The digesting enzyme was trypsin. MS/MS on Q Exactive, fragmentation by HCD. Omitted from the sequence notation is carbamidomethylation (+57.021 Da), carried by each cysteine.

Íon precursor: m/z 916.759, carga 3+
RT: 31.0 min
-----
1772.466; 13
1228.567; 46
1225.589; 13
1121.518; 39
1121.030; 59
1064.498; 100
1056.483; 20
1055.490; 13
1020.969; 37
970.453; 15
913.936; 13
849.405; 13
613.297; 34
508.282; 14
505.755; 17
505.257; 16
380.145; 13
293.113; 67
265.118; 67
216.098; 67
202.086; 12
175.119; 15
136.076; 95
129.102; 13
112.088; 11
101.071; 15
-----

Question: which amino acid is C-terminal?
Residue: arginine (R).

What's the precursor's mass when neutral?
Subtract 1.00728 from the m/z and multiply the result by 3: 2747.255 Da.

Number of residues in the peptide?
It has 23 residues.

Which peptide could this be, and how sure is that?
YESQLSTNEEKVDTDDRTEGYLR (prob. 0.99)

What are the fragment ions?
101.071	imm(Q)
112.088	imm(R-NH3)
136.076	imm(Y)
175.119	y1
216.098	internal-SQ
265.118	a2
293.113	b2
380.145	b3
505.257	y8++
505.755	y8++ isotope
508.282	y4
613.297	y10++
970.453	y16++
1020.969	y17++
1055.490	y18-H2O++
1056.483	b18++
1064.498	y18++
1121.030	y19++
1225.589	y10
1228.567	y21++

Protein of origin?
Zinc transporter ZIP6 (SLC39A6, Q13433), residues 473 to 495.